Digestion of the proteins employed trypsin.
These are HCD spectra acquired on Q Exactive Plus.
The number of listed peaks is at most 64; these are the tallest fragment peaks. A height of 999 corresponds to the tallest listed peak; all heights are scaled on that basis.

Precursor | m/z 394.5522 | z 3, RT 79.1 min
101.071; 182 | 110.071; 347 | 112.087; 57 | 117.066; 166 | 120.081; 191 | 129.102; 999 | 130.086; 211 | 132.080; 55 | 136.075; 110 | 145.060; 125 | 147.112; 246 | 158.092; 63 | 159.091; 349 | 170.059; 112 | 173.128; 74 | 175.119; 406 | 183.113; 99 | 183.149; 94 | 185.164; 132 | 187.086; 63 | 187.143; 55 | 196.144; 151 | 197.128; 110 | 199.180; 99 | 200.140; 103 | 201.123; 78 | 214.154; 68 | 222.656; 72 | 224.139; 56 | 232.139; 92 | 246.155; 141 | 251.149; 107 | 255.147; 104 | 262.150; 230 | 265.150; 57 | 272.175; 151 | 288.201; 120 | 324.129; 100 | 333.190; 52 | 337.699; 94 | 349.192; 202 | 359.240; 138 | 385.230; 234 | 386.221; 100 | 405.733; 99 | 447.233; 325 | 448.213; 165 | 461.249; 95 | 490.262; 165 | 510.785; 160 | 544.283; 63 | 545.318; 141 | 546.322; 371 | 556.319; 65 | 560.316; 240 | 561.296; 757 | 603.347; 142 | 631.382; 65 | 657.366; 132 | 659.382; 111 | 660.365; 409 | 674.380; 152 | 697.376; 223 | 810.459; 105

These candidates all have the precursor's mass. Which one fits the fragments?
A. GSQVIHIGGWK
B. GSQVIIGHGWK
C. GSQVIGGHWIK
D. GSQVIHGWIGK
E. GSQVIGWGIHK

GSQVIHIGGWK, choice A.

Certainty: confident
Assigned peaks: immonium Q = 101.071, immonium H = 110.071, a2 = 117.066, y1-18 = 129.102, y1-17 = 130.086, b2 = 145.060, y1 = 147.112, immonium W = 159.091, y2 = 333.190, y6(2+) = 349.192, y7(2+) = 405.733, y4 = 447.233, y9-17(2+) = 510.785, y5 = 560.316, y6 = 697.376, y7 = 810.459